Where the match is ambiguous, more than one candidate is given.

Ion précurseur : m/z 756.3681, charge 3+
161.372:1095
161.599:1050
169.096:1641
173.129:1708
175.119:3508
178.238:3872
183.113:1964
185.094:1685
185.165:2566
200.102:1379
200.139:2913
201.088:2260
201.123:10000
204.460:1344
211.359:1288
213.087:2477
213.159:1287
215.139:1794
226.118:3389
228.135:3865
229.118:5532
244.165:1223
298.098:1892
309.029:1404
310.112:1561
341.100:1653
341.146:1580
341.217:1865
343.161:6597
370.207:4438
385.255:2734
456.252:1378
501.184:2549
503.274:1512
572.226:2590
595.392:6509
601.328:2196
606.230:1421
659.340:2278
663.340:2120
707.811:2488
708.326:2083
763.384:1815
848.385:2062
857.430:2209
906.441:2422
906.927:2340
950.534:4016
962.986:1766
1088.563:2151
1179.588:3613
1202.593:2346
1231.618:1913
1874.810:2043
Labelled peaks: 175.119: y1, 201.123: a2, 229.118: b2, 341.217: int. LNL, 343.161: b3, 385.255: y3, 456.252: b4, 595.392: y5, 663.340: int. PEEPIP, 707.811: b12++, 848.385: y14-NH3++, 857.430: y15-H3PO4++, 906.441: y15++, 950.534: y8, 962.986: y16++, 1179.588: y10-H3PO4
Proposed sequence: DLNLVQAVHC[Carbamidomethyl]S[Phospho]PEEPIPIR
Probability correct: 99%
Runners-up: none
Formula: C95H156N27O33PS; Share of listed intensity explained: 43%; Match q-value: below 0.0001; Species: Mus musculus; Precursor neutral mass: 2266.082 Da

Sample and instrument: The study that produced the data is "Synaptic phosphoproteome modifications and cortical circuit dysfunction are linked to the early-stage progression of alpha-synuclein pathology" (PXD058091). Sample from Mus musculus. Conditions of this sample: strain: C57; material: sensorimotor cortex homogenate; treatment: alpha-synuclein preformed fibrils; time: 3 months post-injection; extract: phosphopeptide enrichment (PolyMAC). Digestion enzyme: trypsin. Instrument and fragmentation method: Orbitrap Fusion Lumos, HCD.